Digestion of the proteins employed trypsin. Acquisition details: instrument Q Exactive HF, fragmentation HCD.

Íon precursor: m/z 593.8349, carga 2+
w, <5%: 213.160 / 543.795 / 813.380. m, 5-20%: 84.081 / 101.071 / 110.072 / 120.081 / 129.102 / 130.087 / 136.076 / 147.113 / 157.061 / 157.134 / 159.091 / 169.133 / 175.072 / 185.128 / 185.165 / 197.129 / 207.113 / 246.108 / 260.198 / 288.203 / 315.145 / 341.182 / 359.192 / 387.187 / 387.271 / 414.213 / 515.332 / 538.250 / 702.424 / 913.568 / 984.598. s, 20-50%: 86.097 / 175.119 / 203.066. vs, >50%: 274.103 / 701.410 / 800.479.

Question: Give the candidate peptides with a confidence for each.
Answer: SDALVWQVIR
Confidence: very high
Could also be: none

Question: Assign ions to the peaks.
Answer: 86.10 L/I immonium, 101.07 Q immonium, 157.13 int. AL-28, 159.09 W immonium, 175.07 a2, 175.12 y1, 185.13 int. AL, 185.17 int. LV-28, 203.07 b2, 213.16 int. LV, 246.11 a3, 274.10 b3, 288.20 y2, 315.15 int. WQ, 359.19 a4, 387.19 b4, 387.27 y3, 414.21 int. VWQ, 515.33 y4, 701.41 y5, 800.48 y6, 913.57 y7, 984.60 y8

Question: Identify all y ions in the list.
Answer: y1, y2, y3, y4, y5, y6, y7 and y8.